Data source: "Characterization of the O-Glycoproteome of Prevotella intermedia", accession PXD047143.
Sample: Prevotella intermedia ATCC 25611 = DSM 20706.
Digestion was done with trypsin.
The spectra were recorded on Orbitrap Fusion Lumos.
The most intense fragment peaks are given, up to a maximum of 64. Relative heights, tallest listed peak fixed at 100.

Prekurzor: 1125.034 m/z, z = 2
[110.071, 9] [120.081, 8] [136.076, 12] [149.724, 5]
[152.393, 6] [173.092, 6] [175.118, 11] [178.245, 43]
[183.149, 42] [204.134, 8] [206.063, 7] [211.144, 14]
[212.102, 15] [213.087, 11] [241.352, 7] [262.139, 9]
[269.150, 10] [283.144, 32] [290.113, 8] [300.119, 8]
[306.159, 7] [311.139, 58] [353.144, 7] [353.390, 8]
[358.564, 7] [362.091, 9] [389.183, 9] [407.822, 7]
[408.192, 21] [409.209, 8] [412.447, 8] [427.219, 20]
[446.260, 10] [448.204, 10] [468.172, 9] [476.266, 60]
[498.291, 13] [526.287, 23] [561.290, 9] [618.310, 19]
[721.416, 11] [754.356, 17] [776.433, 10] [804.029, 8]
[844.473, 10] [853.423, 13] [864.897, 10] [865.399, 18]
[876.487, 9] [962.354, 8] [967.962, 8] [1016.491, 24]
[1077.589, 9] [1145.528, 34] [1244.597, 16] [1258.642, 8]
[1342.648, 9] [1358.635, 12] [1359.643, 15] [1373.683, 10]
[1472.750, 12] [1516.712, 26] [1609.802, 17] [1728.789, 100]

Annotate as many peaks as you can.
| m/z | ion |
|---|---|
| 1728.789 | y15 |
| 476.266 | y4 |
| 311.139 | b2 |
| 183.149 | int. PI-28 |
| 1145.528 | y9 |
| 283.144 | a2 |
| 1516.712 | y13 |
| 1016.491 | y8 |
| 408.192 | b3 |
| 865.399 | y15^2+ isotope |
| 754.356 | y6 |
| 1244.597 | y10 |
| 1359.643 | y11 isotope |
| 211.144 | int. PI |
| 853.423 | y7 |
| 136.076 | imm. Y |
| 1358.635 | y11 |
| 175.118 | y1 |
| 213.087 | int. PD |
| 864.897 | y15^2+ |
| 300.119 | int. PDS |
| 120.081 | imm. F |
| 306.159 | y2 |

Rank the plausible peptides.
YFPIPDSANVEYVYDGLMR
Assignment confidence: very high

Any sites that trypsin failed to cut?
Missed sites: 0.

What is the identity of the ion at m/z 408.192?
m/z 408.192 = b3; the first 3 residues (YFP), charge 1+.